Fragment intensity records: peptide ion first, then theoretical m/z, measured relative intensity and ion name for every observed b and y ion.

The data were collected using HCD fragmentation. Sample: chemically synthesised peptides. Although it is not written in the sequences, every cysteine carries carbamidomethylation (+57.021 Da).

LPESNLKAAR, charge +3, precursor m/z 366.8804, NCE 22
```text
211.144 1 b2
317.193 4 y3
380.227 6 y7++
444.749 18 y8++
493.275 100 y9++
541.262 1 b5
759.447 3 y7
```

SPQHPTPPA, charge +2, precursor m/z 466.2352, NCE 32
```text
185.092 4 b2
187.108 64 y2
274.135 3 b5++
284.160 100 y3
313.151 2 b3
324.659 5 b6++
373.185 8 b7++
450.210 31 b4
547.262 7 b5
648.310 27 b6
745.363 4 b7
```

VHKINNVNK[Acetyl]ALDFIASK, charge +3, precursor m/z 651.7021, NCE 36
```text
147.113 77 y1
234.145 69 y2
237.135 94 b2
305.182 91 y3
365.230 23 b3
403.238 8 b7++
418.266 42 y4
478.314 29 b4
545.312 11 b9++
565.334 67 y5
592.357 13 b5
680.361 70 y6
706.399 47 b6
793.445 94 y7
805.468 29 b7
864.483 100 y8
919.511 37 b8
1034.588 28 y9
1148.631 45 y10
```

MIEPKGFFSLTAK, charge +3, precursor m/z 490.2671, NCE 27
```text
147.113 7 y1
245.132 22 b2
319.198 7 y3
374.174 3 b3
432.282 3 y4
499.787 15 y9++
519.314 13 y5
548.313 100 y10++
612.835 20 y11++
666.382 12 y6
669.377 58 y12++
803.412 2 b7
813.451 3 y7
870.472 22 y8
998.567 3 y9
1095.620 7 y10
```

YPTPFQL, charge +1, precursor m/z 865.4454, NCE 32
```text
260.160 47 y2
261.123 23 b2
362.171 21 b3
407.229 13 y3
459.224 3 b4
504.282 100 y4
605.329 14 y5
606.292 10 b5
702.382 13 y6
734.351 10 b6
```

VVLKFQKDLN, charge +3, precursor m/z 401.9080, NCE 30
```text
133.061 49 y1
199.144 26 b2
246.145 13 y2
446.748 100 y7++
479.790 4 b8++
489.267 39 y4
503.290 59 y8++
552.824 30 y9++
617.325 21 y5
764.394 91 y6
892.489 39 y7
```

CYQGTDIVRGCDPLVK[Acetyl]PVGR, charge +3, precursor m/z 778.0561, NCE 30
```text
175.119 3 y1
324.101 20 b2
428.262 15 y4
452.160 12 b3
598.367 12 y5
697.436 12 y6
698.380 10 y12++
747.914 10 y13++
804.456 20 y14++
861.970 17 y15++
907.572 46 y8
912.493 13 y16++
941.004 100 y17++
1005.033 66 y18++
1086.565 8 y19++
```